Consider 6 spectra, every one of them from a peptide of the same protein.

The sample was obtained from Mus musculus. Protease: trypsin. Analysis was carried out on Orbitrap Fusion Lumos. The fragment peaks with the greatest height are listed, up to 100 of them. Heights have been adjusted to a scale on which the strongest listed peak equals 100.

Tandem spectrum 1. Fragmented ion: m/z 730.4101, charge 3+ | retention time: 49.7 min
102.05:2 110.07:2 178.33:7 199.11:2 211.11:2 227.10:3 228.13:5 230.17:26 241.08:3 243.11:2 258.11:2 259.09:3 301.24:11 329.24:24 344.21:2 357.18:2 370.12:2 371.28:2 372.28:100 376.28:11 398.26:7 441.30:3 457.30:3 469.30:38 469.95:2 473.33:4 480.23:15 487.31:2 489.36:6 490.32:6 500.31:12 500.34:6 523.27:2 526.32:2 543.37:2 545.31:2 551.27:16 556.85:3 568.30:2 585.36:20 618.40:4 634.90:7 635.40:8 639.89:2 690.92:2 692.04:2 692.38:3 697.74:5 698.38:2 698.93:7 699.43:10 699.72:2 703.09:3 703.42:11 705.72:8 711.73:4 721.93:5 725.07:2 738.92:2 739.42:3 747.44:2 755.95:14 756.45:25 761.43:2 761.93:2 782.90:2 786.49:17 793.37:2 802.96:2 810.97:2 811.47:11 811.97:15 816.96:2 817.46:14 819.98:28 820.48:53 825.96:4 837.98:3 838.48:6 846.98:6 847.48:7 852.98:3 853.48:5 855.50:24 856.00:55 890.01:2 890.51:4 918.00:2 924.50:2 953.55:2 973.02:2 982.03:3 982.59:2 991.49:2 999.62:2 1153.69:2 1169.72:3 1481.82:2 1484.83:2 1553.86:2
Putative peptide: [+229.1629]-VC[+47.9847]AQNQVGIGRPAELK[+229.1629] (0.90)
Peaks accounted for:
102.05 → imm(E)
228.13 → int GIG
230.17 → whole tag
301.24 → a1
329.24 → b1
376.28 → y1
480.23 → b2
489.36 → y2
500.31 → y7²⁺
523.27 → a3
551.27 → b3
556.85 → y8²⁺
585.36 → y9²⁺
618.40 → y3
634.90 → y10²⁺
635.40 → y10²⁺ isotope
698.93 → y11²⁺
699.43 → y11²⁺ isotope
747.44 → y12-NH3²⁺
755.95 → y12²⁺
756.45 → y12²⁺ isotope
786.49 → y5
793.37 → b5
810.97 → y13-H2O²⁺
811.47 → y13-NH3²⁺
811.97 → y13-NH3²⁺ isotope
819.98 → y13²⁺
820.48 → y13²⁺ isotope
846.98 → y14-NH3²⁺
847.48 → y14-NH3²⁺ isotope
855.50 → y14²⁺
982.59 → y7-NH3
999.62 → y7
1169.72 → y9

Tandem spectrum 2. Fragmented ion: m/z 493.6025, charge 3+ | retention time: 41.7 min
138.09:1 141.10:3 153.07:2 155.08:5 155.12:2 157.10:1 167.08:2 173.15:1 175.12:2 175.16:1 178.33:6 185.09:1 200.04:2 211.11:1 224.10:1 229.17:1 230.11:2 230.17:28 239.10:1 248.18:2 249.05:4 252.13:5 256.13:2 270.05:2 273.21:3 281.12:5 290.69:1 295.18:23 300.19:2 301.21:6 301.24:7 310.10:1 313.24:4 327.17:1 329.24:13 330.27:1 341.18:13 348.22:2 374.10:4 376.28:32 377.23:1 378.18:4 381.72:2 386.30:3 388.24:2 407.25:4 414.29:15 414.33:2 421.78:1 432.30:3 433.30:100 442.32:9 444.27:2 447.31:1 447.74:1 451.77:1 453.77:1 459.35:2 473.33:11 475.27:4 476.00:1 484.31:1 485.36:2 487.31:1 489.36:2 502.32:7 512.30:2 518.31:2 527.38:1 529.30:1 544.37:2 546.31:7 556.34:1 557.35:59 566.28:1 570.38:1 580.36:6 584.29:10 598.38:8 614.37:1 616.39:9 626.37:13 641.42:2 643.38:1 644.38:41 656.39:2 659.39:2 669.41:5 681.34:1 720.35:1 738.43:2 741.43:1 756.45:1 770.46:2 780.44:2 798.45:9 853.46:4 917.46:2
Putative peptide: [+229.1629]-VLDSPGPC[+47.9847]GK[+229.1629] (0.90)
Peaks accounted for:
155.08 → int PG
157.10 → int SP-CO
167.08 → int SP-H2O
185.09 → int SP
230.17 → whole tag
249.05 → int PC[+47.9847]
252.13 → int PGP
301.24 → a1
329.24 → b1
341.18 → y4²⁺
376.28 → y1
414.33 → a2
433.30 → y2
442.32 → b2
557.35 → b3
566.28 → y3-H2O
584.29 → y3
616.39 → a4
626.37 → b4-H2O
644.38 → b4
681.34 → y4
741.43 → b5
770.46 → a6
780.44 → b6-H2O
798.45 → b6

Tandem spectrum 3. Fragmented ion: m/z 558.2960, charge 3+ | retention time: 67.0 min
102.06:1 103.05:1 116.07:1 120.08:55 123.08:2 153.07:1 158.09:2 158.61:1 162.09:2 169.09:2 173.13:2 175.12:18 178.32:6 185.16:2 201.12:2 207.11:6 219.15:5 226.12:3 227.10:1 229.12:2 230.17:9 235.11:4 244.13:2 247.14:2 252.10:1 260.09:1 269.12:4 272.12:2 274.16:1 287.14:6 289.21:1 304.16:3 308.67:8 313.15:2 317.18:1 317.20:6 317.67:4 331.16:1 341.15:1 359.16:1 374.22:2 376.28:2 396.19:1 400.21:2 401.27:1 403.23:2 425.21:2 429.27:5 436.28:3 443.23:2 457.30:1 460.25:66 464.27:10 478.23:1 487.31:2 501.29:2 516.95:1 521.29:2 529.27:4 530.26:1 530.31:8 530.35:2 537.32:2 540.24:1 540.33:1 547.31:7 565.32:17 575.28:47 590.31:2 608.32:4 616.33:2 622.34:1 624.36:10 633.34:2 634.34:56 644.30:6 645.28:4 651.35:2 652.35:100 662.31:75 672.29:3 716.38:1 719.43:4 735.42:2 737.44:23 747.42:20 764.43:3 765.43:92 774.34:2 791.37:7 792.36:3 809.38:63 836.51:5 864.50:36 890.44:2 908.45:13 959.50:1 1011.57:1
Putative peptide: [+229.1629]-SFTSLVFSN[+0.9840]GVER (0.99)
Peaks accounted for:
102.06 → imm(E)
120.08 → imm(F)
158.09 → y1-NH3
173.13 → int SL-CO
175.12 → y1
201.12 → int SL
207.11 → int FS-CO
219.15 → int VF-CO
229.12 → int VE
230.17 → whole tag
235.11 → int FS
247.14 → int VF
260.09 → int SN[+0.9840]G
272.12 → int N[+0.9840]GV
287.14 → y2-NH3
289.21 → a1
304.16 → y2
317.20 → b1
359.16 → int SN[+0.9840]GV
396.19 → y7-H2O²⁺
403.23 → y3
436.28 → a2
443.23 → y4-NH3
460.25 → y4
464.27 → b2
537.32 → a3
547.31 → b3-H2O
565.32 → b3
575.28 → y5
624.36 → a4
634.34 → b4-H2O
644.30 → y6-H2O
645.28 → y6-NH3
652.35 → b4
662.31 → y6
737.44 → a5
747.42 → b5-H2O
765.43 → b5
791.37 → y7-H2O
809.38 → y7
836.51 → a6
864.50 → b6
890.44 → y8-H2O
908.45 → y8
1011.57 → b7

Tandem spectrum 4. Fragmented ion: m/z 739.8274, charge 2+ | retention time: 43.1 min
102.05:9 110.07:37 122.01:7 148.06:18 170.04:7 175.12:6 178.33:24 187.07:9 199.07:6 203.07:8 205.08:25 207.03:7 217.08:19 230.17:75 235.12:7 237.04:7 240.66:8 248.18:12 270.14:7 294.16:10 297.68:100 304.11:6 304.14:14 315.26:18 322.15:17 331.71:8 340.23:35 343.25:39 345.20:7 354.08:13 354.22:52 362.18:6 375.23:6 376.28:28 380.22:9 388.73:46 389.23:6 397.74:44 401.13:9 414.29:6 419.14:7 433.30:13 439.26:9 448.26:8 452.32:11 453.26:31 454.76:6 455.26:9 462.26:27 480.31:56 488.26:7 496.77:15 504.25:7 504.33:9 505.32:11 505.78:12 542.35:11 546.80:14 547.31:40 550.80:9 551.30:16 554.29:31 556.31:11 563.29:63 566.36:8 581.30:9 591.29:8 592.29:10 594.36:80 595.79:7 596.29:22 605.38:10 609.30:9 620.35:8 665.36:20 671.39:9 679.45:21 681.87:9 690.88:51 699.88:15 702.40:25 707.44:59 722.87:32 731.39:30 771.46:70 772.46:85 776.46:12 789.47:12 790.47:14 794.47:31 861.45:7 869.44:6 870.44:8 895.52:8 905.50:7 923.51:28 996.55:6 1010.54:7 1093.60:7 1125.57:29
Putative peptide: [+229.1629]-IHNLSESDC[+45.9877]GE (0.99)
Peaks accounted for:
102.05 → imm(E)
110.07 → imm(H)
148.06 → y1
187.07 → y2-H2O
205.08 → y2
230.17 → whole tag
304.11 → int SES
315.26 → a1
343.25 → b1
354.08 → y3
388.73 → b5-H2O²⁺
389.23 → b5-NH3²⁺
397.74 → b5²⁺
419.14 → int SESD
452.32 → a2
453.26 → b6-H2O²⁺
462.26 → b6²⁺
480.31 → b2
496.77 → b7-H2O²⁺
505.78 → b7²⁺
554.29 → b8-H2O²⁺
563.29 → b8²⁺
566.36 → a3
594.36 → b3
679.45 → a4
707.44 → b4
776.46 → b5-H2O
794.47 → b5
895.52 → a6
905.50 → b6-H2O
923.51 → b6
1010.54 → b7
1125.57 → b8

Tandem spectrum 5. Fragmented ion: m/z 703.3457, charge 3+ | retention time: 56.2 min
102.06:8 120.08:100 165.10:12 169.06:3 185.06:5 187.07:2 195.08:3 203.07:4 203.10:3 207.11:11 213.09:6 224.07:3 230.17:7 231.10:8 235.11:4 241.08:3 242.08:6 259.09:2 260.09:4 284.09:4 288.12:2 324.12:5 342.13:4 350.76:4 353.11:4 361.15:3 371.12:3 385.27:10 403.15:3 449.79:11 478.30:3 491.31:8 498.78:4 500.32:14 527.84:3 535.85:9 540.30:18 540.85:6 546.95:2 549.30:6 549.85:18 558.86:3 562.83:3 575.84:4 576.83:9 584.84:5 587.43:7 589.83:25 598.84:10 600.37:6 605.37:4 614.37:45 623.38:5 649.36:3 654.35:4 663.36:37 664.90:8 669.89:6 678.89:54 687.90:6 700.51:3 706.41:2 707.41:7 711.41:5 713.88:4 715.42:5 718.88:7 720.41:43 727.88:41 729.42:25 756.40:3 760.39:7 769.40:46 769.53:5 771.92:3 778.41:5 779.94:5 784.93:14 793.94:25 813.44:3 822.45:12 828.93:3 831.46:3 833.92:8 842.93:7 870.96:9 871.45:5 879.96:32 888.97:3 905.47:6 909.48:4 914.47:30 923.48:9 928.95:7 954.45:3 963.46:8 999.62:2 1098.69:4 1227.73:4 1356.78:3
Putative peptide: [+229.1629]-K[+229.1629]LS[+79.9663]ETVEETEGNSF (0.99)
Peaks accounted for:
102.06 → imm(E)
120.08 → imm(F)
169.06 → int EG-H2O
187.07 → int EG
203.10 → int ET-CO
213.09 → int ET-H2O
230.17 → whole tag
231.10 → int ET
235.11 → y2-H2O
241.08 → int EE-H2O
259.09 → int EE
288.12 → int TEG
350.76 → b2²⁺
385.27 → b3-H3PO4²⁺
449.79 → b4-H3PO4²⁺
498.78 → b4²⁺
500.32 → b5-H3PO4²⁺
540.30 → b5-H2O²⁺
549.30 → b5²⁺
549.85 → b6-H3PO4²⁺
587.43 → b1
589.83 → b6-H2O²⁺
598.84 → b6²⁺
614.37 → b7-H3PO4²⁺
654.35 → b7-H2O²⁺
663.36 → b7²⁺
678.89 → b8-H3PO4²⁺
700.51 → b2
718.88 → b8-H2O²⁺
727.88 → b8²⁺
729.42 → b9-H3PO4²⁺
769.40 → b9-H2O²⁺
769.53 → b3-H3PO4
778.41 → b9²⁺
793.94 → b10-H3PO4²⁺
822.45 → b11-H3PO4²⁺
833.92 → b10-H2O²⁺
842.93 → b10²⁺
963.46 → b13-NH3²⁺
999.62 → b5-H3PO4
1098.69 → b6-H3PO4
1227.73 → b7-H3PO4
1356.78 → b8-H3PO4

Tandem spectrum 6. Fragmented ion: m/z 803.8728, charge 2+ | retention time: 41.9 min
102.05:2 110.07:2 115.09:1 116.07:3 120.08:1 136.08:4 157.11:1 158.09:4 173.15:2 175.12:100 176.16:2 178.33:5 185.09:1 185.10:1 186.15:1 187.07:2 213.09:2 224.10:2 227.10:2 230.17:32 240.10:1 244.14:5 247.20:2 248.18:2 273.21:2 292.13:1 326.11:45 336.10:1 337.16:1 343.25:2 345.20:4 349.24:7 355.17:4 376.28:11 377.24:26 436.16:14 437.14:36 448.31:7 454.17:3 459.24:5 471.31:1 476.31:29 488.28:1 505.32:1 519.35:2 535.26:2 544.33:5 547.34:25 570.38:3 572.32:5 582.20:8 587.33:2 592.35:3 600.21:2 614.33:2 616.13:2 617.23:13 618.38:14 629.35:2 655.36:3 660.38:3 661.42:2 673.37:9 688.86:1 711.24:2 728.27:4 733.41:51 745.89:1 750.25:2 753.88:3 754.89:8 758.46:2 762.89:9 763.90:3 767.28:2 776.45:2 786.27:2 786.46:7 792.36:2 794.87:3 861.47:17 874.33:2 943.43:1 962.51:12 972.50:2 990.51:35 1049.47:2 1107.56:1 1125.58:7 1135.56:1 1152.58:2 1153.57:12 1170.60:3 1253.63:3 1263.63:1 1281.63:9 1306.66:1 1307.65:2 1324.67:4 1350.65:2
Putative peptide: [+229.1629]-FVAADAGEYQC[+47.9847]R (0.90)
Peaks accounted for:
102.05 → imm(E)
120.08 → imm(F)
136.08 → imm(Y)
157.11 → y1-H2O
158.09 → y1-NH3
175.12 → y1
187.07 → int AD
230.17 → whole tag
292.13 → int YQ
326.11 → y2
349.24 → a1
377.24 → b1
436.16 → y3-H2O
437.14 → y3-NH3
448.31 → a2
454.17 → y3
476.31 → b2
519.35 → a3
547.34 → b3
600.21 → y4-NH3
617.23 → y4
618.38 → b4
728.27 → y5-H2O
733.41 → b5
786.27 → y6-NH3
794.87 → p-H2O²⁺
861.47 → b7
874.33 → y7
962.51 → a8
972.50 → b8-H2O
990.51 → b8
1125.58 → a9
1135.56 → b9-H2O
1153.57 → b9
1253.63 → a10
1263.63 → b10-H2O
1281.63 → b10

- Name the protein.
  Titin (Ttn, A2ASS6).